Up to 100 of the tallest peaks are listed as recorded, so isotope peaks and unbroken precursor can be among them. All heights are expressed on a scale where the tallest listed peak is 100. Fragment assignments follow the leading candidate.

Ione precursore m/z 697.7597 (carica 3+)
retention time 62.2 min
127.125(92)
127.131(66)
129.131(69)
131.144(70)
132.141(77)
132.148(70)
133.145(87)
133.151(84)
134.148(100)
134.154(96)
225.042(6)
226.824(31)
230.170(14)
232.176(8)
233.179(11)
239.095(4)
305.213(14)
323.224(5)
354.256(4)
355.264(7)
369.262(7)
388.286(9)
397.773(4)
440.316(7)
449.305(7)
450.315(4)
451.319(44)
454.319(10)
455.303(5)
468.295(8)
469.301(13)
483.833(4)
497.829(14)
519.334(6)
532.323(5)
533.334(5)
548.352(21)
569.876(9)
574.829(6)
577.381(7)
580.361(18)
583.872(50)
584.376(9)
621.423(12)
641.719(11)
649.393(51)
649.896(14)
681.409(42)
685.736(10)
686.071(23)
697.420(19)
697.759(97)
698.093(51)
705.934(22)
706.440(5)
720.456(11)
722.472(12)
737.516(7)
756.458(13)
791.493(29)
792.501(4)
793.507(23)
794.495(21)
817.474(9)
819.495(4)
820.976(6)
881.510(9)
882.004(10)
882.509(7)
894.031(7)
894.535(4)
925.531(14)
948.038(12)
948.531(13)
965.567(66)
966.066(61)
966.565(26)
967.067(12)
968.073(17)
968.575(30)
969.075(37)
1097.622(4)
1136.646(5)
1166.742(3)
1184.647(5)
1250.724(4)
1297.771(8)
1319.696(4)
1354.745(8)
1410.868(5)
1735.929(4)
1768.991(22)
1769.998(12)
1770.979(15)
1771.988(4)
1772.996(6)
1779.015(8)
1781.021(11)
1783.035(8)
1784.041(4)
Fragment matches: 127.125 reporter ion, 127.131 reporter ion, 129.131 reporter ion, 131.144 reporter ion, 132.141 reporter ion, 132.148 reporter ion, 133.145 reporter ion, 133.151 reporter ion, 134.148 reporter ion, 134.154 reporter ion, 305.213 intact tag, 369.262 b1^2, 397.773 b2^2, 451.319 y1, 454.319 b3^2, 497.829 b4^2, 548.352 b5^2, 580.361 y2, 583.872 b6^2, 584.376 b6^2 M+1, 649.393 b7^2, 649.896 b7^2 M+1, 681.409 y3, 697.759 precursor^3, 698.093 precursor^3 M+1, 705.934 b8^2, 706.440 b8^2 M+1, 737.516 b1, 756.458 b9^2, 794.495 y4, 820.976 b10^2, 925.531 y5, 1097.622 y7, 1166.742 b6, 1184.647 y8, 1297.771 b7, 1354.745 y10, 1410.868 b8
Putative peptide: [TMTpro]-K[TMTpro]GLSTAMITEK[TMTpro]
Confidence: high
Mods: a TMTpro tag on the N-terminus, a TMTpro tag on K1 and a TMTpro tag on K11 | Mass error: -0.9 ppm | Share of listed intensity explained: 64% | Backbone bonds with an ion: 10 of 10 | Protein: Alkyl hydroperoxide reductase, subunit F (ahpF, Q6MK91) | Protein's organism: Bdellovibrio bacteriovorus | Neutral mass: 2090.257 Da

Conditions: Material from Bdellovibrio bacteriovorus HD100 was analysed. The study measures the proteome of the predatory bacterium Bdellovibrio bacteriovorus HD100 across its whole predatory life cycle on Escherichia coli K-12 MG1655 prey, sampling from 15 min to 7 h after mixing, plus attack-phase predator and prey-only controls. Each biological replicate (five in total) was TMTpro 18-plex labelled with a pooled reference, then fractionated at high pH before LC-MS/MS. Protein digestion was performed with trypsin. Acquisition instrument: Orbitrap Fusion Lumos.